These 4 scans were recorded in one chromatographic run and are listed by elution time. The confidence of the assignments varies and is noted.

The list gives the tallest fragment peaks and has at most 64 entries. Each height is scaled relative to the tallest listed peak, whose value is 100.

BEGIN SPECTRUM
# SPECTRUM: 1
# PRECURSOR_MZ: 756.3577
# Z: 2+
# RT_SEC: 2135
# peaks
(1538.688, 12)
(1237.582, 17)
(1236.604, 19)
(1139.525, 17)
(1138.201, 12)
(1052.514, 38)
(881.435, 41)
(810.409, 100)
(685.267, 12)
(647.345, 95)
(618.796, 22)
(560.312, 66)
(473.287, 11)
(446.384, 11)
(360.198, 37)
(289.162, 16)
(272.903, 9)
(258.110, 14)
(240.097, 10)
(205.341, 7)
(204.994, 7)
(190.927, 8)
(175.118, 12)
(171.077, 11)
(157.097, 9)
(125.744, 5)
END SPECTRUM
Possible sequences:
- TSSPSGNAYSSLANR: 0.99
Mods: none | Observed mass: 1510.701 Da | Order not fixed by the main ion series: T1-S3, G6-N7
Explained peaks:
y1	175.118
y2	289.162
y3	360.198
y4	473.287
y5	560.312
y6	647.345
y7	810.409
y8	881.435
y10	1052.514
y11	1139.525
y12	1236.604
y12^2	618.796
b2-H2O	171.077
b3-H2O	258.110
b8-NH3	685.267

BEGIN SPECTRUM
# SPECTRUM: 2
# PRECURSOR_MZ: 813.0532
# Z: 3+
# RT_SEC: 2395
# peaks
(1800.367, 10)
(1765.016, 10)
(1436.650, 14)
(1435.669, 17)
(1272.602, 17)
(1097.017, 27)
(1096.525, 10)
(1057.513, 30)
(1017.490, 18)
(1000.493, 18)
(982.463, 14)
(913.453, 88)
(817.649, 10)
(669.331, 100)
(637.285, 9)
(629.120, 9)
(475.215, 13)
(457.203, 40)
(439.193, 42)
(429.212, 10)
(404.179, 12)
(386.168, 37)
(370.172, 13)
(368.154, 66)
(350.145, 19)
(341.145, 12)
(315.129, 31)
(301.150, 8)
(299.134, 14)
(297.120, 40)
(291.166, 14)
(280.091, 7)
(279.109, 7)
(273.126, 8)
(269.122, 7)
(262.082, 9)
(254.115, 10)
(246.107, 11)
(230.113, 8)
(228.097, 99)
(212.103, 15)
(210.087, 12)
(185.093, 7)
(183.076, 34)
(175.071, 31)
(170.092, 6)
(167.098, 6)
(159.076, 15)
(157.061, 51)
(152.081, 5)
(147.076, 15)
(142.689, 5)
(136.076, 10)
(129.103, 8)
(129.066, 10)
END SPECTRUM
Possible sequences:
- SSASAAGTQQIYSQGSPFPSGHSGK: 0.90
Mods: none | Observed mass: 2436.138 Da | Order not fixed by the main ion series: S4-A5, G7-I11, S13-Q14, P17-F18, P19-H22, S23-K25
Explained peaks:
y3	291.166
y7	669.331
y9	913.453
y10	1000.493
y11	1057.513
y13	1272.602
y14	1435.669
y20^2	1017.490
y22^2	1096.525
b2	175.071
b3	246.107
b5	404.179
b6	475.215
y1-H2O	129.103
y10-H2O	982.463
b2-H2O	157.061
b3-H2O	228.097
b4-H2O	315.129
b5-H2O	386.168
b6-H2O	457.203
a2	147.076
AG internal	129.066
SA internal	159.076
SP internal	185.093
TQ-H2O internal	212.103
TQ internal	230.113
ASAA internal	301.150
QGSP internal	370.172
SPFP internal	429.212
Y immonium	136.076

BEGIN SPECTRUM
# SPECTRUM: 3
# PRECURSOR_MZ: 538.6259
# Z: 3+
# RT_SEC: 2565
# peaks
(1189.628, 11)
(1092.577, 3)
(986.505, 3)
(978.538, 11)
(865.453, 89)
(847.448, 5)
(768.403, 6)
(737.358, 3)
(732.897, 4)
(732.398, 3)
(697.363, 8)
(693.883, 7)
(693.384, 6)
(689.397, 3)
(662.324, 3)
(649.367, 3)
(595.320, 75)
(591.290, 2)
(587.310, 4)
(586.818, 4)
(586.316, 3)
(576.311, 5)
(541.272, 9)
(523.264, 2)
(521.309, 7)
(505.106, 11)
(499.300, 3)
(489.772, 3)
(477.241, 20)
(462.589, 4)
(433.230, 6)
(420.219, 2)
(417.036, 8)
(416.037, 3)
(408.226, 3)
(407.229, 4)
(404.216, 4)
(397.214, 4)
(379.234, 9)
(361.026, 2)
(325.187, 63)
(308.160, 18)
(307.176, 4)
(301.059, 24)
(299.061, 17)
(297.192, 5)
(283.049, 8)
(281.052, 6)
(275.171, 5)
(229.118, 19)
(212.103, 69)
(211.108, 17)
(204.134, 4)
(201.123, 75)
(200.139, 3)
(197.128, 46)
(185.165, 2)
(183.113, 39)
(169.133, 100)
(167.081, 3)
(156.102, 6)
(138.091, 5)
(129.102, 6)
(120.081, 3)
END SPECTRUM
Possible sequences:
- Q[Deamidated]VPVPNLPAGVHEAGK: 0.99
Mods: deamidation on Q1 | Observed mass: 1612.856 Da | Order not fixed by the main ion series: Q1-V2, P3-V4, G10-V11, G15-K16
Explained peaks:
y2	204.134
y3	275.171
y3^2	138.091
y4	404.216
y5	541.272
y7	697.363
y8	768.403
y9	865.453
y9^2	433.230
y10	978.538
y10^2	489.772
y11	1092.577
y12	1189.628
y12^2	595.320
y14^2	693.384
y14^3	462.589
b2	229.118
y1-H2O	129.102
y5-H2O	523.264
y9-H2O	847.448
y12-H2O^2	586.316
b2-H2O	211.108
b3-H2O	308.160
b4-H2O	407.229
b7-NH3	732.398
a2	201.123
VP-CO internal	169.133
VP internal	197.128
PN internal	212.103
PNL internal	325.187
PVPN internal	408.226
PVPNL internal	521.309
PAGVHE internal	591.290
y12-H2O^2+i	586.818
y14^2+i	693.883

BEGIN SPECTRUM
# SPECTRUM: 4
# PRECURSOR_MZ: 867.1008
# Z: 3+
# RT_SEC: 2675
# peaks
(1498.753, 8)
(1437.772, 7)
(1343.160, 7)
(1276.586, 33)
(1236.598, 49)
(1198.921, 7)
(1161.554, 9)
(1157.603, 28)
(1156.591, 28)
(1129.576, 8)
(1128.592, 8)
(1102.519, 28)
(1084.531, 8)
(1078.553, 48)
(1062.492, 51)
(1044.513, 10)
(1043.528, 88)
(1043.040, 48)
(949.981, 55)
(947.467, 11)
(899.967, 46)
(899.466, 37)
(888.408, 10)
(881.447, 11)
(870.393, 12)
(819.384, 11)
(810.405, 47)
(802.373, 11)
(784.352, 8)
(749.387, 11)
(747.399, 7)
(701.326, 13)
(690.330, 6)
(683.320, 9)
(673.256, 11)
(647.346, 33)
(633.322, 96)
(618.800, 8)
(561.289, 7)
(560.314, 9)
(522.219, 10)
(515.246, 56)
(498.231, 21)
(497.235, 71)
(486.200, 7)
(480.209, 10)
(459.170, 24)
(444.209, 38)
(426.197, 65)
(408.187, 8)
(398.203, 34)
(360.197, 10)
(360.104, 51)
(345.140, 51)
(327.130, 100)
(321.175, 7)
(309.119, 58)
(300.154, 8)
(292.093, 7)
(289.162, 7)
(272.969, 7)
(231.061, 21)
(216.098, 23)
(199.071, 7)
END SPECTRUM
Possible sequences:
- Q[Deamidated]SQVAWTGSRPPFPGQQIPSQSSK: 0.75
- QSQ[Deamidated]VAWTGSRPPFPGQQIPSQSSK: 0.15
Positional isomers that this scan does not fully resolve.
Observed mass: 2598.281 Da
Explained peaks (best match):
y3	321.175
y6	633.322
y11	1156.591
y14^2	749.387
y17^2	899.466
y18^2	949.981
y19^2	1043.040
y20^2	1078.553
b3	345.140
b4	444.209
b5	515.246
b6	701.326
b7	802.373
b10	1102.519
b2-H2O	199.071
b3-H2O	327.130
b4-H2O	426.197
b5-H2O	497.235
b6-H2O	683.320
b7-H2O	784.352
SQ internal	216.098
y17^2+i	899.967
y11+i	1157.603

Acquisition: The sample was sourced from Homo sapiens. The fragmentation method was HCD.